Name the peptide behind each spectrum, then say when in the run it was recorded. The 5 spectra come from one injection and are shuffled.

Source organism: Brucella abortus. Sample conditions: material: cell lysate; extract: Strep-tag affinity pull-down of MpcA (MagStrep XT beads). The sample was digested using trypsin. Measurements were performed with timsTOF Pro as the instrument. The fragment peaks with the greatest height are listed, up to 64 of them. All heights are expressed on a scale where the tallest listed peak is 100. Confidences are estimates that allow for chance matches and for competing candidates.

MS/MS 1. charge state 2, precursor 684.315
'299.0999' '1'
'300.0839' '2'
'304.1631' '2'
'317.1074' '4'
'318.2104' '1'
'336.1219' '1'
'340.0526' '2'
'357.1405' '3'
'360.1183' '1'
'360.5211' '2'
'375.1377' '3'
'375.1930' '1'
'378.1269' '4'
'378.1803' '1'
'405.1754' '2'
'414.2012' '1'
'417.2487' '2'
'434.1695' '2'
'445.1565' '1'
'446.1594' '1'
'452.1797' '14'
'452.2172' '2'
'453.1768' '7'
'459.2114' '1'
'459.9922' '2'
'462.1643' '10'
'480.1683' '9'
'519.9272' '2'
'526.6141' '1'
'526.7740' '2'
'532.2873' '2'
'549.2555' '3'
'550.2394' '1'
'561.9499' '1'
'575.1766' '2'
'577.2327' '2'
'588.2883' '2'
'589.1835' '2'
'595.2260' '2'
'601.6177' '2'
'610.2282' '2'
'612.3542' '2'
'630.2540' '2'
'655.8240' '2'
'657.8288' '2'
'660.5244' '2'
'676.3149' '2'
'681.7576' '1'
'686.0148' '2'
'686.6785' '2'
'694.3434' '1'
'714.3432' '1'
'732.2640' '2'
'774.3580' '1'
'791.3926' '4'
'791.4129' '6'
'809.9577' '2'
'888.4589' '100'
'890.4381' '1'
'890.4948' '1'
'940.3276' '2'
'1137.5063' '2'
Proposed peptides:
- SGDGYPPYNIER, firm, 99%
Peak labels: 304.1631 [y2]; 417.2487 [y3]; 694.3434 [y5]; 791.4129 [y6]; 888.4589 [y7]; 317.1074 [b4]; 480.1683 [b5]; 577.2327 [b6]; 299.0999 [b4-H2O]; 462.1643 [b5-H2O]; 452.1797 [a5]; 336.1219 [int DGY]; 714.3432 [int PPYNIE]
Eluted at 25.2 min

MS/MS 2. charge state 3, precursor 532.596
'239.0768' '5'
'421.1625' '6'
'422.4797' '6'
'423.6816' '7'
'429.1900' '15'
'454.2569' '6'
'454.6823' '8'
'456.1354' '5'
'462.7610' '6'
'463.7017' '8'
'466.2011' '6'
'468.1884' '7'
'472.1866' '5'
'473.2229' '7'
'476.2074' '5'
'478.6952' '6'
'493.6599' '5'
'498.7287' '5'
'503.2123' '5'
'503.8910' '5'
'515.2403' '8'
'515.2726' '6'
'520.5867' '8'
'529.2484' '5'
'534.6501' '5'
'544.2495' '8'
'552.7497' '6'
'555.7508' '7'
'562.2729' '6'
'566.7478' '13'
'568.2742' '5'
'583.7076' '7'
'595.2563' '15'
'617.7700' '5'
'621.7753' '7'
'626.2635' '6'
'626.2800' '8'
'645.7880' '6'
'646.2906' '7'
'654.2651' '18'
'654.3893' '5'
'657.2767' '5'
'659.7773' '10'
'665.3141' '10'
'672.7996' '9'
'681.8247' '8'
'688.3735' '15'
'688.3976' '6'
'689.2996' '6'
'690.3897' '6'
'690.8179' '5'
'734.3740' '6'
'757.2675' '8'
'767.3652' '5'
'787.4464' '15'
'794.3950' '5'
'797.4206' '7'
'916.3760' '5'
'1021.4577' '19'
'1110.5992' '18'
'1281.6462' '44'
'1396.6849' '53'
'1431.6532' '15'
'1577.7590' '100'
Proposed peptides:
- QADGNWHVNQWLK, firm, 99%
Peak labels: 688.3735 [y5]; 787.4464 [y6]; 462.7610 [y7++]; 1110.5992 [y8]; 1281.6462 [y10]; 1396.6849 [y11]; 734.3740 [y12++]; 468.1884 [b5-H2O]; 654.2651 [b6-H2O]; 503.2123 [b9-NH3++]; 566.7478 [b10-H2O++]; 659.7773 [b11-H2O++]; 1431.6532 [b12-H2O]; 429.1900 [int NQW]
Eluted at 34.6 min

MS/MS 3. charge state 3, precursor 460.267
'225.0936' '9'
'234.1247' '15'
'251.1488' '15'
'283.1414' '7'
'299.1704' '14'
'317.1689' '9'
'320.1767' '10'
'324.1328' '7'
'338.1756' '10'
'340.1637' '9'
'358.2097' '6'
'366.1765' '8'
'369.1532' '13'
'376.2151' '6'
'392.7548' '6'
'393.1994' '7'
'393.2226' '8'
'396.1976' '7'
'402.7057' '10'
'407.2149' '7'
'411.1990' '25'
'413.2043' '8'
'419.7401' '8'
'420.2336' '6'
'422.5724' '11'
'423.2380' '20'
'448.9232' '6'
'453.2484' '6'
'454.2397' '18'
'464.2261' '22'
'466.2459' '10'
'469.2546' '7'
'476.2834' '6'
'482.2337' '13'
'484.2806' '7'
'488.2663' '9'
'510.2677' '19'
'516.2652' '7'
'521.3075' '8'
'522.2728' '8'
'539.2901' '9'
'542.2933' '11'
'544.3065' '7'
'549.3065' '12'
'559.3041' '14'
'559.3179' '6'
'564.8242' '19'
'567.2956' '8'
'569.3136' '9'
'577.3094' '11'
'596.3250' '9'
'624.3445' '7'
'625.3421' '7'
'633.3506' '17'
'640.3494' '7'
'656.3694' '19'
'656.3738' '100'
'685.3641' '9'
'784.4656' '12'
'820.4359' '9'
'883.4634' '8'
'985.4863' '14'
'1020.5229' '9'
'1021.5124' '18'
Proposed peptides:
- IHSGSIKPNQAVK, firm, 99%
Peak labels: 559.3179 [y5]; 656.3738 [y6]; 784.4656 [y7]; 521.3075 [y10++]; 564.8242 [y11++]; 633.3506 [y12++]; 422.5724 [y12+++]; 251.1488 [b2]; 338.1756 [b3]; 482.2337 [b5]; 567.2956 [b11++]; 542.2933 [y5-NH3]; 484.2806 [y9-NH3++]; 624.3445 [y12-H2O++]; 320.1767 [b3-H2O]; 464.2261 [b5-H2O]; 577.3094 [b6-H2O]; 454.2397 [a5]; 299.1704 [int QAV]; 369.1532 [int HSGS]; 411.1990 [int PNQA]; 510.2677 [int PNQAV]
Eluted at 10.6 min

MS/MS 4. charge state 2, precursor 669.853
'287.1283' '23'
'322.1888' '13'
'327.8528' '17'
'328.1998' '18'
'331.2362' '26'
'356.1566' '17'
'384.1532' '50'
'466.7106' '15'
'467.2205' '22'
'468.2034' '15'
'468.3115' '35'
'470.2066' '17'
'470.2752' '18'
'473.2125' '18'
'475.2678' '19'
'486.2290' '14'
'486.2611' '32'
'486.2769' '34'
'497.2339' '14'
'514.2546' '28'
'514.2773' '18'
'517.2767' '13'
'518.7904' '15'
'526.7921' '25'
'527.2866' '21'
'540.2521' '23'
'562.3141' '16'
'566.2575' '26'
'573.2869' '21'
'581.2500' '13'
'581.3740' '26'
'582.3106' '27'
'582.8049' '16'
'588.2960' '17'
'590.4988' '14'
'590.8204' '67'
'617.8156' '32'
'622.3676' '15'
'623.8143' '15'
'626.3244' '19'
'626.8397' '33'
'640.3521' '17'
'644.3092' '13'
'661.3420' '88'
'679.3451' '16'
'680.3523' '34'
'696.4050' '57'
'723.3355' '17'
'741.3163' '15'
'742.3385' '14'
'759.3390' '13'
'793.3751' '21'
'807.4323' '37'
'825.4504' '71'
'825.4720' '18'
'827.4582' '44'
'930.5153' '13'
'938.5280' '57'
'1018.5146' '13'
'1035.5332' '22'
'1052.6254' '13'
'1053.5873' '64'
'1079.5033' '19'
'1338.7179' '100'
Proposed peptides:
- SAGANIEDIHALK, firm, 99%
Peak labels: 331.2362 [y3]; 581.3740 [y5]; 696.4050 [y6]; 825.4504 [y7]; 938.5280 [y8]; 526.7921 [y9++]; 562.3141 [y10++]; 590.8204 [y11++]; 514.2546 [b6]; 1079.5033 [b11]; 540.2521 [b11++]; 807.4323 [y7-H2O]; 1035.5332 [y9-NH3]; 582.3106 [y11-NH3++]; 617.8156 [y12-NH3++]; 384.1532 [b5-NH3]; 497.2339 [b6-NH3]; 741.3163 [b8-NH3]; 588.2960 [b12-NH3++]; 661.3420 [parent-NH3++]; 322.1888 [int IHA]
Eluted at 24.9 min

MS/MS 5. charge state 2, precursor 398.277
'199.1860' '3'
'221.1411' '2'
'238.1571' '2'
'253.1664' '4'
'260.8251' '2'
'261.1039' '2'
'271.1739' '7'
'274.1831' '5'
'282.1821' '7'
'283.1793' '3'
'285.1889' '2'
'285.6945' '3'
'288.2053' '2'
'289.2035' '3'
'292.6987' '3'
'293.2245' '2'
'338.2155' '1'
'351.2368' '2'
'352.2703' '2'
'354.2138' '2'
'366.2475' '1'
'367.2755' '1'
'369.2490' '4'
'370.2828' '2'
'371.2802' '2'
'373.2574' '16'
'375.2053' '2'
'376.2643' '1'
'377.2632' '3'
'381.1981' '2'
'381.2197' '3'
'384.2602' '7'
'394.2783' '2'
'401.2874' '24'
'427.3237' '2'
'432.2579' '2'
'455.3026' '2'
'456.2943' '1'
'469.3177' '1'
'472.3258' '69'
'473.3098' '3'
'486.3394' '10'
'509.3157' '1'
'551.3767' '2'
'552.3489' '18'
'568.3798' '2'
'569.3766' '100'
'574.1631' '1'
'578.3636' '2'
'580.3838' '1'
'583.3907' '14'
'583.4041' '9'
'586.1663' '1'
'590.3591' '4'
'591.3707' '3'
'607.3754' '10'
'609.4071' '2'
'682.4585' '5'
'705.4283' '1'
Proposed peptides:
- LLPALIR, firm, 98%
Peak labels: 288.2053 [y2]; 401.2874 [y3]; 472.3258 [y4]; 569.3766 [y5]; 285.1889 [y5++]; 682.4585 [y6]; 271.1739 [y2-NH3]; 384.2602 [y3-NH3]; 455.3026 [y4-NH3]; 552.3489 [y5-NH3]; 282.1821 [int LPA]
Eluted at 37.0 min